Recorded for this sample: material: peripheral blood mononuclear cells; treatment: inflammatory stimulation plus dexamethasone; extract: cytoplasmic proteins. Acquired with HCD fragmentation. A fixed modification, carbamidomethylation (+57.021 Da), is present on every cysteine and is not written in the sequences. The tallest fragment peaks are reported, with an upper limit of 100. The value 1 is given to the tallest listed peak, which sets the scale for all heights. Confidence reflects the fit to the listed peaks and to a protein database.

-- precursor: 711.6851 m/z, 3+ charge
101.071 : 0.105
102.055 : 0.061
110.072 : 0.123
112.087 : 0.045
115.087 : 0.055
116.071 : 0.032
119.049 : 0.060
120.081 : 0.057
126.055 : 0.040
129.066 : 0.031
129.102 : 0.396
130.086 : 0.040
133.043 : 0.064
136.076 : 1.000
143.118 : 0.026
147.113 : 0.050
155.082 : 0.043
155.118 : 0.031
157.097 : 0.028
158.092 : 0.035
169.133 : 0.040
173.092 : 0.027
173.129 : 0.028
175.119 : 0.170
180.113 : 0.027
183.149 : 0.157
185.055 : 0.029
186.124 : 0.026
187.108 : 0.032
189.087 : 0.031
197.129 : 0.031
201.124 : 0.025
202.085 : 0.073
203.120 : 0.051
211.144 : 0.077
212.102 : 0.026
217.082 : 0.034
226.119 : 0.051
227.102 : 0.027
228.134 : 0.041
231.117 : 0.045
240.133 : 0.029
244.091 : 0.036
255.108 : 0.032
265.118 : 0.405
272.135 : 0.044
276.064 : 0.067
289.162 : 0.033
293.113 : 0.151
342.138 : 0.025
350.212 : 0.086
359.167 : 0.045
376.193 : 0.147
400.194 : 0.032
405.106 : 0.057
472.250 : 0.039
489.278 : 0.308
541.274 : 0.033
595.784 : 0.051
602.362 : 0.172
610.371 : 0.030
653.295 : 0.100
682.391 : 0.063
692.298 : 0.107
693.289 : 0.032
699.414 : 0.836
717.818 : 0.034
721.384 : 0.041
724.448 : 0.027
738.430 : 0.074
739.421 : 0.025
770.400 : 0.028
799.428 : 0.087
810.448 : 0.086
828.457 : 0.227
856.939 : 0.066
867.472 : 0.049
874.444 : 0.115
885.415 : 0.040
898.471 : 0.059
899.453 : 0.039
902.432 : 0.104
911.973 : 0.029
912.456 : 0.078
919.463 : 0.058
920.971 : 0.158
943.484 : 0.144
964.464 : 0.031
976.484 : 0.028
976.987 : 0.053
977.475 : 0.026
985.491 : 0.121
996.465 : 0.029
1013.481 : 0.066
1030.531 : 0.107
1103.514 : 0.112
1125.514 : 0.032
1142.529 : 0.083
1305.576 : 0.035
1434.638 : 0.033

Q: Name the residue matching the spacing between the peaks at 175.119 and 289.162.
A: The observed gap, 114.043, agrees with the residue mass of asparagine (N), 114.043.

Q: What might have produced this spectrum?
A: {"YEQDRPLKCDEPILSNR": "high"}

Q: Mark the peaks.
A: y1 = 175.119, y2 = 289.162, y3 = 376.193, y4 = 489.278, y5 = 602.362, y6 = 699.414, y6++ = 350.212, y7 = 828.457, y8 = 943.484, y8++ = 472.250, y9 = 1103.514, y12++ = 721.384, y13++ = 799.428, y14++ = 856.939, y15++ = 920.971, y16++ = 985.491, b2 = 293.113, b5 = 692.298, b7 = 902.432, b8 = 1030.531, b9++ = 595.784, b10++ = 653.295, b11 = 1434.638, b11++ = 717.818, y1-NH3 = 158.092, y2-NH3 = 272.135, y3-NH3 = 359.167, y6-NH3 = 682.391, y7-H2O = 810.448, y15-NH3++ = 912.456, y16-H2O++ = 976.484, y16-NH3++ = 976.987, b7-NH3 = 885.415, a2 = 265.118, a7 = 874.444, int LS-CO = 173.129, int PL-CO = 183.149, int LS = 201.124, int PL = 211.144, int EP = 227.102, int QD = 244.091, int CD = 276.064, int QDR = 400.194, int CDE = 405.106, Q immonium = 101.071, E immonium = 102.055, R-NH3 immonium = 112.087, C(cam) immonium = 133.043, Y immonium = 136.076

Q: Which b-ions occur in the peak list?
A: b2, b5, b7, b8, b9, b10 and b11.

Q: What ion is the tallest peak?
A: Assignment for m/z 136.076: Y immonium, i.e. the immonium ion of tyrosine.